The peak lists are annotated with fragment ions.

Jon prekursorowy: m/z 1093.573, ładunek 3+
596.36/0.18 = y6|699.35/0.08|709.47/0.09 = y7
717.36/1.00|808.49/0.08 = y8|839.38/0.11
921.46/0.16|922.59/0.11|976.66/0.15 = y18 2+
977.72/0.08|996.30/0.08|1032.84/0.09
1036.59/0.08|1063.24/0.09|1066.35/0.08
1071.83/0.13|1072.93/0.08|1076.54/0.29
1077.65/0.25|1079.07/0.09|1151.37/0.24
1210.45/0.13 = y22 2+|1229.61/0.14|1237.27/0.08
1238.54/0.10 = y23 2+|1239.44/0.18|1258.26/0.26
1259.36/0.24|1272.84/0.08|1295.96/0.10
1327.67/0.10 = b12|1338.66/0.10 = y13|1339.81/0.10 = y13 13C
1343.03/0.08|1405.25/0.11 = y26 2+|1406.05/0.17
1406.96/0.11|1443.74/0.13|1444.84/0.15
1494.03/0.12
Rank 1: [Carbamidomethyl]-ANVKGYLGPEQLPDC[Carbamidomethyl]LKGC[Carbamidomethyl]DVVVIPAGVPR
Assignment confidence: 0.25
Not ruled out: ANVK[Carbamidomethyl]GYLGPEQLPDC[Carbamidomethyl]LKGC[Carbamidomethyl]DVVVIPAGVPR, 0.10
Measured neutral mass: 3277.697 Da

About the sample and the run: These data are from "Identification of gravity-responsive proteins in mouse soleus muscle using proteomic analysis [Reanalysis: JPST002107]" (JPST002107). Source organism: Mus musculus. Sample conditions: strain: C57BL/6J; material: soleus muscle; treatment: hypergravity. Enzyme: trypsin. The mass spectrometer used for acquisition was LTQ Orbitrap Elite. Fragment m/z values are accurate only to about 0.5.